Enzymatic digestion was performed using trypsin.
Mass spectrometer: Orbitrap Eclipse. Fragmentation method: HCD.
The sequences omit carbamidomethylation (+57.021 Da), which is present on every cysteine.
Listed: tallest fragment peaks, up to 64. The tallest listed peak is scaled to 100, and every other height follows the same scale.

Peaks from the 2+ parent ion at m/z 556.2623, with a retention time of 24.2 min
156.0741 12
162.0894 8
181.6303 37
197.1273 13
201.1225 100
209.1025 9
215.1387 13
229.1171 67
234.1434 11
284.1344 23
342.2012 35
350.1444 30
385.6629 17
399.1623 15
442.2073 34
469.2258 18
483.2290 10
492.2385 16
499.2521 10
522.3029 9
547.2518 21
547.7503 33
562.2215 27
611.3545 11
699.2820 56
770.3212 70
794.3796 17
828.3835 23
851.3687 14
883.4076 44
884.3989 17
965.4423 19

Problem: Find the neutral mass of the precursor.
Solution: First m/z − 1.00728, then × 2: 1110.510 Da.

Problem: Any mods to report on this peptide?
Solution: No, there is none to report.

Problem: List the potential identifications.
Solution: DLLAHYDHQ (0.99)

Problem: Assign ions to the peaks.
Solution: 201.12: a2; 209.10: AH internal; 229.12: b2; 284.13: y2; 342.20: b3; 350.14: y5^2; 385.66: y6^2; 399.16: y3; 442.21: y7^2; 483.23: b8^2; 547.25: precursor-18^2; 547.75: precursor-17^2; 562.22: y4; 699.28: y5; 770.32: y6; 828.38: b7; 883.41: y7; 965.44: b8

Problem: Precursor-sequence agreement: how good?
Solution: The m/z calculates to 556.2620, so the error is +0.6 ppm.

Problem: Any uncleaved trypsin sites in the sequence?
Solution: No missed sites.

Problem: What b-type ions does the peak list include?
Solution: b2, b3, b7 and b8.

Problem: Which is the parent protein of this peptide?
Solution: Iron transport multicopper oxidase FET5 (FET5, P43561), residues 335 to 343.